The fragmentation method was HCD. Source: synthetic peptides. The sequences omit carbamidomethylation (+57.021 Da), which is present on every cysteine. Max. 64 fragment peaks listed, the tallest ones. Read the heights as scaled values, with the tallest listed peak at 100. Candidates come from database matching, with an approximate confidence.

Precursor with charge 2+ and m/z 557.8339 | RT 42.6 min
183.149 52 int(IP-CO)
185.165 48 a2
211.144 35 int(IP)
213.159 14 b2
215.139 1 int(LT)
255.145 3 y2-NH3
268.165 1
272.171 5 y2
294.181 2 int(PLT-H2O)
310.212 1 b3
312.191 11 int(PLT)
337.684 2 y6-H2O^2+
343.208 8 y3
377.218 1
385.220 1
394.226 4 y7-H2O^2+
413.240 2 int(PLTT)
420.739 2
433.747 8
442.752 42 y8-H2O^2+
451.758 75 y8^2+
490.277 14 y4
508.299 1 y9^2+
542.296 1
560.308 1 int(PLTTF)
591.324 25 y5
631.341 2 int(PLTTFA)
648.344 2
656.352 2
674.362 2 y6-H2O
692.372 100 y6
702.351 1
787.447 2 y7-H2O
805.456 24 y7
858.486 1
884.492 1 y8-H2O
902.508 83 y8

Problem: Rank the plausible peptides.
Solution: VIPLTTFAPR, 99%

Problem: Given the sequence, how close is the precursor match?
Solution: From the calculated m/z, 557.8346, an error of -1.2 ppm follows.

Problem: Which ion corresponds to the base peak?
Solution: At m/z 692.372: y6, corresponding to the last 6 residues (TTFAPR), charge 1+.